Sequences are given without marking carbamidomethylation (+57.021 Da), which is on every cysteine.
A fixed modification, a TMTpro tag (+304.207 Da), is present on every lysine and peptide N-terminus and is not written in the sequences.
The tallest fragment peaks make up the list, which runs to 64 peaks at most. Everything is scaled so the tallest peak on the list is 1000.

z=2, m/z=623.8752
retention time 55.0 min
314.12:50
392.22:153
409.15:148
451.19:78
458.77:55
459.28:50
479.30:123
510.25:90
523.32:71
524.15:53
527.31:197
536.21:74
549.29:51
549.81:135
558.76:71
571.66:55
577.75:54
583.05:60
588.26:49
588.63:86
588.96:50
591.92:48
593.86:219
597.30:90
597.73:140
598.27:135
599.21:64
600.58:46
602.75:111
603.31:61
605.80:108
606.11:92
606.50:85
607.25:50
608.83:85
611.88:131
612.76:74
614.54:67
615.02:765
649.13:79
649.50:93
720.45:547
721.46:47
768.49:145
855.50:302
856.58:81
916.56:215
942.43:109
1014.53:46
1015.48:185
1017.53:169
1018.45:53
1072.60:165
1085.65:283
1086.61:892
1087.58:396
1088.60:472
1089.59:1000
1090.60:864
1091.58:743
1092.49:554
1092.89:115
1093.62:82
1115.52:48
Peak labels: 314.12 y3-17, 392.22 b1, 451.19 a2, 479.30 b2, 510.25 y5-17, 527.31 y5, 536.21 b3, 598.27 y6, 599.21 y6 13C, 615.02 prec-18^2+, 649.50 b4, 720.45 b5, 721.46 b5 13C, 768.49 y8, 855.50 y9, 856.58 y9 13C, 916.56 b7, 1015.48 b8, 1072.60 b9
Best candidate: SSGLAPVVGR
P(correct): 99%
Modifications: only the fixed ones; Elemental formula: C48[13C]7H96N14[15N]2O16; Mass error: -0.6 ppm; From protein: Aminodeoxychorismate synthase (KY5_4095, A0A291QCC3); Protein positions: 207-216; Organism: Streptomyces formicae

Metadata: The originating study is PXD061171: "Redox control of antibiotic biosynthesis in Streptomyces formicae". The analysed material came from Streptomyces formicae. Sample conditions: material: whole-cell biomass; medium: SFM agar; time: 5 days growth. Enzyme: trypsin. MS/MS on Orbitrap Eclipse, fragmentation by CID. Fragment tolerance: 0.5 m/z.